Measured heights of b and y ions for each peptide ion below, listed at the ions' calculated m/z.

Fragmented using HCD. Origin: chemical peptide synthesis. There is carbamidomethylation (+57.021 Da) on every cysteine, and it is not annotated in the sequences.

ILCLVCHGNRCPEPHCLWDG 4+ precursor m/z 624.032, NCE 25
191.066 (26.81) <y2>
227.175 (34.57) <b2>
377.146 (9.77) <y3>
387.206 (12.96) <b3>
612.310 (4.66) <b10 2+>
650.260 (3.44) <y5>
668.632 (23.06) <b16 3+>
702.973 (9.42) <y17 3+>
706.327 (19.69) <b17 3+>
756.317 (100.00) <y18 3+>
768.353 (7.70) <b18 3+>
794.012 (44.04) <y19 3+>
805.373 (15.97) <b13 2+>
806.696 (15.33) <b19 3+>
853.900 (2.61) <b14 2+>
867.865 (6.12) <y14 2+>
884.372 (7.91) <y7>
922.429 (4.78) <b15 2+>
947.880 (5.51) <y15 2+>
997.414 (7.07) <y16 2+>
1002.445 (7.45) <b16 2+>
1053.956 (3.56) <y17 2+>
1058.987 (3.73) <b17 2+>
1110.467 (3.15) <y9>

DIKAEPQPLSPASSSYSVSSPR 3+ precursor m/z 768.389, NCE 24
175.119 (1.78) <y1>
229.118 (4.67) <b2>
272.172 (7.23) <y2>
273.156 (0.60) <y5 2+>
357.213 (2.12) <b3>
359.204 (14.12) <y3>
391.706 (15.49) <b7 2+>
398.203 (2.10) <y7 2+>
428.250 (2.60) <b4>
440.232 (27.71) <b8 2+>
441.719 (0.98) <y8 2+>
446.236 (20.97) <y4>
485.235 (0.77) <y9 2+>
496.774 (13.13) <b9 2+>
528.751 (0.76) <y10 2+>
540.290 (30.91) <b10 2+>
545.304 (11.55) <y5>
557.293 (24.58) <b5>
588.817 (1.92) <b11 2+>
612.796 (100.00) <y12 2+>
624.335 (6.93) <b12 2+>
632.336 (34.45) <y6>
654.346 (2.03) <b6>
656.312 (36.87) <y13 2+>
667.851 (5.54) <b13 2+>
711.367 (3.20) <b14 2+>
754.883 (4.71) <b15 2+>
761.381 (41.26) <y15 2+>
782.404 (87.99) <b7>
795.400 (25.66) <y7>
825.410 (1.38) <y16 2+>
836.415 (3.17) <b16 2+>
873.936 (9.69) <y17 2+>
879.931 (4.30) <b17 2+>
882.432 (19.89) <y8>
929.465 (1.82) <b18 2+>
969.464 (19.14) <y9>
972.981 (2.38) <b19 2+>
973.976 (2.55) <y19 2+>
992.541 (22.12) <b9>
1016.497 (0.69) <b20 2+>
1038.024 (3.19) <y20 2+>
1056.496 (22.41) <y10>
1079.573 (42.80) <b10>
1127.533 (8.82) <y11>
1224.585 (67.33) <y12>
1247.663 (3.46) <b12>
1311.618 (33.96) <y13>
1334.695 (0.77) <b13>
1421.727 (1.16) <b14>
1424.702 (2.03) <y14>
1508.759 (1.20) <b15>
1521.754 (4.18) <y15>

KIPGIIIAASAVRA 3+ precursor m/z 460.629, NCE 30
242.186 (3.45) <b2>
246.156 (4.10) <y2>
252.150 (4.41) <y5 2+>
287.669 (2.69) <y6 2+>
311.718 (5.74) <b6 2+>
323.188 (1.07) <y7 2+>
345.224 (19.15) <y3>
368.260 (15.70) <b7 2+>
379.730 (3.58) <y8 2+>
396.261 (2.90) <b4>
403.779 (13.02) <b8 2+>
416.262 (28.20) <y4>
439.297 (2.22) <b9 2+>
503.294 (83.89) <y5>
509.345 (42.97) <b5>
569.851 (2.99) <y12 2+>
574.331 (95.95) <y6>
622.429 (81.59) <b6>
645.368 (100.00) <y7>
735.513 (25.00) <b7>
758.452 (25.90) <y8>
806.550 (10.25) <b8>
871.536 (1.93) <y9>
877.587 (2.72) <b9>

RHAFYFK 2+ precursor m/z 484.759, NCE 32
147.113 (96.88) <y1>
256.640 (8.92) <b4 2+>
294.181 (46.95) <y2>
365.204 (23.00) <b3>
457.245 (8.61) <y3>
512.273 (72.51) <b4>
675.336 (100.00) <b5>
822.405 (41.60) <b6>

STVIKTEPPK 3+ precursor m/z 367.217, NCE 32
147.113 (9.12) <y1>
171.113 (1.77) <y3 2+>
189.087 (14.38) <b2>
244.166 (27.73) <y2>
288.155 (0.76) <b3>
341.218 (100.00) <y3>
350.205 (10.80) <y6 2+>
380.216 (0.37) <b7 2+>
401.239 (0.70) <b4>
406.747 (7.84) <y7 2+>
456.282 (1.87) <y8 2+>
470.261 (4.07) <y4>
477.269 (0.64) <b9 2+>
506.806 (0.68) <y9 2+>
571.309 (20.94) <y5>
699.404 (27.29) <y6>
812.488 (6.90) <y7>

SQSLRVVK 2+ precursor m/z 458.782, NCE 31
147.113 (37.48) <y1>
216.098 (29.57) <b2>
246.181 (9.53) <y2>
286.661 (4.03) <b5 2+>
303.130 (2.05) <b3>
336.195 (2.72) <b6 2+>
351.237 (2.67) <y6 2+>
415.266 (6.20) <y7 2+>
501.351 (2.54) <y4>
572.315 (14.98) <b5>
614.435 (11.65) <y5>
671.383 (23.88) <b6>
701.467 (100.00) <y6>
770.452 (27.81) <b7>

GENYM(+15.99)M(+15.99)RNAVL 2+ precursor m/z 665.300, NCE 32
132.102 (15.75) <y1>
187.071 (54.30) <b2>
231.170 (36.82) <y2>
301.114 (33.03) <b3>
464.178 (9.55) <b4>
514.700 (23.17) <b8 2+>
550.218 (100.00) <b9 2+>
572.268 (4.57) <y9 2+>
572.352 (16.33) <y5>
599.753 (5.17) <b10 2+>
611.213 (6.24) <b5>
719.387 (24.98) <y6>
866.422 (34.94) <y7>
914.349 (12.88) <b7>
1028.392 (16.89) <b8>
1029.486 (17.87) <y8>
1099.430 (52.93) <b9>
1143.529 (13.05) <y9>
1198.498 (8.03) <b10>

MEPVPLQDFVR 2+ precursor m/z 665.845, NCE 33
175.119 (4.40) <y1>
261.090 (24.41) <b2>
274.187 (0.79) <y2>
358.143 (9.09) <b3>
421.256 (6.70) <y3>
437.743 (47.09) <y7 2+>
457.212 (2.00) <b4>
487.277 (2.47) <y8 2+>
535.803 (2.58) <y9 2+>
536.283 (3.80) <y4>
664.341 (9.71) <y5>
777.425 (5.11) <y6>
874.478 (100.00) <y7>
973.547 (6.00) <y8>
1070.599 (30.74) <y9>
1199.642 (0.83) <y10>

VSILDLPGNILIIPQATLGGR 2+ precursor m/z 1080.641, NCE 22
175.119 (5.24) <y1>
289.162 (4.77) <y3>
528.303 (12.88) <b5>
641.387 (27.37) <b6>
760.451 (18.33) <y15 2+>
799.442 (100.00) <y8>
816.993 (10.88) <y16 2+>
912.526 (41.14) <y9>
1022.588 (16.81) <b10>
1025.610 (10.12) <y10>
1135.672 (10.52) <b11>
1138.694 (27.44) <y11>
1248.756 (16.76) <b12>
1251.778 (3.72) <y12>
1361.840 (26.37) <b13>
1519.896 (54.59) <y15>

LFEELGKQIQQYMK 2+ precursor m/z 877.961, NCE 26
147.113 (15.44) <y1>
261.160 (26.03) <b2>
278.153 (43.97) <y2>
390.202 (11.30) <b3>
441.217 (31.40) <y3>
519.245 (57.76) <b4>
569.275 (13.38) <y4>
632.329 (11.21) <b5>
657.856 (30.69) <b11 2+>
683.363 (15.97) <y11 2+>
697.334 (33.06) <y5>
739.388 (27.81) <b12 2+>
747.885 (79.15) <y12 2+>
810.418 (31.62) <y6>
817.445 (11.60) <b7>
821.419 (30.69) <y13 2+>
938.476 (52.00) <y7>
945.504 (10.96) <b8>
1058.588 (33.69) <b9>
1066.571 (28.25) <y8>
1123.593 (100.00) <y9>
1186.647 (12.25) <b10>
1236.677 (20.19) <y10>
1477.769 (10.01) <b12>

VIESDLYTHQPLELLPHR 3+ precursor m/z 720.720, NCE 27
175.119 (12.49) <y1>
213.160 (55.52) <b2>
342.202 (9.68) <b3>
409.231 (33.13) <y3>
487.793 (3.92) <y8 2+>
522.315 (7.42) <y4>
544.261 (3.23) <b5>
620.352 (5.74) <y10 2+>
635.399 (5.44) <y5>
657.345 (5.28) <b6>
670.875 (5.50) <y11 2+>
698.859 (10.59) <b12 2+>
752.407 (11.63) <y12 2+>
763.380 (11.54) <b13 2+>
764.441 (11.08) <y6>
808.949 (11.93) <y13 2+>
820.409 (5.81) <b7>
866.462 (16.85) <y14 2+>
909.979 (39.21) <y15 2+>
974.500 (100.00) <y16 2+>
1031.042 (12.67) <y17 2+>
1186.574 (5.57) <b10>

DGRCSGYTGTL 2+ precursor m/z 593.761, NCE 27
132.102 (32.06) <y1>
233.150 (59.08) <y2>
290.171 (20.04) <y3>
329.157 (4.70) <b3>
391.219 (15.86) <y4>
398.656 (6.91) <b7 2+>
449.180 (24.04) <b8 2+>
477.690 (33.15) <b9 2+>
489.187 (5.55) <b4>
528.214 (56.79) <b10 2+>
554.282 (2.76) <y5>
611.304 (1.24) <y6>
633.241 (16.14) <b6>
796.304 (100.00) <b7>
897.352 (83.89) <b8>
954.373 (78.56) <b9>
1055.421 (33.40) <b10>